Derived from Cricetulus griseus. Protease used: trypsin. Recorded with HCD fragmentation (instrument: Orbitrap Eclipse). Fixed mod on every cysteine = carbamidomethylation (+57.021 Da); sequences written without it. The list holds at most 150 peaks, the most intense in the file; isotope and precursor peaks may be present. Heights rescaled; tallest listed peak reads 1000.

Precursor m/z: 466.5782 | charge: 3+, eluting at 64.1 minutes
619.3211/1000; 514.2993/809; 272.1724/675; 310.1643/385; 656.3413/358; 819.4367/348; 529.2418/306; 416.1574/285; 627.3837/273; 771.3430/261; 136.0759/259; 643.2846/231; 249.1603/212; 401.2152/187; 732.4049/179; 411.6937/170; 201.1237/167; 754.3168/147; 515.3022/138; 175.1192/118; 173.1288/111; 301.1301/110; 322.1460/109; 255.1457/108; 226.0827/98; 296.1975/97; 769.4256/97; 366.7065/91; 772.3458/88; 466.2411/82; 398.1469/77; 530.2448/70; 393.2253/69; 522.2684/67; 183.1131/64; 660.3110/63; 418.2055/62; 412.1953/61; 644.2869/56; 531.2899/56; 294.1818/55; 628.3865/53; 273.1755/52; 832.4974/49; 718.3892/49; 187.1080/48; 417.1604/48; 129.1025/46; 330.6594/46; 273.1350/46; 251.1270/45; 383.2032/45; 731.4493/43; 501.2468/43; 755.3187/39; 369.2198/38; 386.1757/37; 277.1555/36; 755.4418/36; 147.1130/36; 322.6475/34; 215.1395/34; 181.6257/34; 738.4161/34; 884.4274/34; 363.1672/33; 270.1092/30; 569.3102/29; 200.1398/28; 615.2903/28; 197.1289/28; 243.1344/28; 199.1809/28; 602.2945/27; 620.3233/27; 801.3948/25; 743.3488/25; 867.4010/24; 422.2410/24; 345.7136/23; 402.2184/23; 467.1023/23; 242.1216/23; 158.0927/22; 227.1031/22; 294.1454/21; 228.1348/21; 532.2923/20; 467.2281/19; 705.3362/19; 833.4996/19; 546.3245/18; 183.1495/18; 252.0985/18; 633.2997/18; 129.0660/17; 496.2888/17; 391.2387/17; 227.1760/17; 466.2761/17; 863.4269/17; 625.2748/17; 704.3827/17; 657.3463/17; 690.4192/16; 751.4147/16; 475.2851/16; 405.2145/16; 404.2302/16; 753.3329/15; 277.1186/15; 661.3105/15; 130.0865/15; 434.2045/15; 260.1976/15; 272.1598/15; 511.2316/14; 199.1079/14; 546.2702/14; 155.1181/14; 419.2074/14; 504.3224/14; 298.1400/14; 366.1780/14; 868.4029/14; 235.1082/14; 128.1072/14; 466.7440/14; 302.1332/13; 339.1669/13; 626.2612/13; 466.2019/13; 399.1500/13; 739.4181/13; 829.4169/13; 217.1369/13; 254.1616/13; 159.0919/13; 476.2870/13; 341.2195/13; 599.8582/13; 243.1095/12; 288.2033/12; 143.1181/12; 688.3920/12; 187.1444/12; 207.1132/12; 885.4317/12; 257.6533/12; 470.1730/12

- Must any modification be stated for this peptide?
  No, nothing to report.

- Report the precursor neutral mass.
  The calculation (m/z − 1.00728) × 3 returns 1396.713 Da.

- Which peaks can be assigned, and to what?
  136.0759 immonium Y; 158.0927 y1-NH3; 175.1192 y1; 199.1079 internal-EP-CO; 199.1809 internal-LL-CO; 200.1398 internal-LN-CO; 215.1395 internal-LE-CO; 227.1031 internal-EP; 227.1760 internal-LL; 228.1348 internal-LN; 243.1095 internal-NQ; 243.1344 internal-LE; 254.1616 y2-H2O; 255.1457 y2-NH3; 257.6533 y4^2+; 272.1724 y2; 273.1350 a2; 273.1755 y2 isotope; 301.1301 b2; 302.1332 b2 isotope; 322.1460 b5^2+; 322.6475 b5^2+ isotope; 369.2198 y6-H2O^2+; 383.2032 y3-H2O; 386.1757 b6^2+; 398.1469 b3-H2O; 399.1500 b3-H2O isotope; 401.2152 y3; 402.2184 y3 isotope; 416.1574 b3; 417.1604 b3 isotope; 434.2045 b7-NH3^2+; 496.2888 y4-H2O; 501.2468 a4; 511.2316 b4-H2O; 514.2993 y4; 515.3022 y4 isotope; 529.2418 b4; 530.2448 b4 isotope; 615.2903 a5; 625.2748 b5-H2O; 626.2612 b5-NH3; 627.3837 y5; 628.3865 y5 isotope; 643.2846 b5; 644.2869 b5 isotope; 738.4161 y6-NH3; 739.4181 y6-NH3 isotope; 743.3488 a6; 753.3329 b6-H2O; 754.3168 b6-NH3; 755.3187 b6-NH3 isotope; 755.4418 y6; 771.3430 b6; 772.3458 b6 isotope; 867.4010 b7-NH3; 868.4029 b7-NH3 isotope; 884.4274 b7; 885.4317 b7 isotope

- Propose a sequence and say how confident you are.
  HYDLNQLLEPR
Chance of being right: 99%
Another precursor seems to contribute: ISLPEAFR, 2+, precursor 466.77. Ions: 201.1237 b2; 393.2253 y3; 522.2684 y4; 619.3211 y5; 732.4049 y6; 819.4367 y7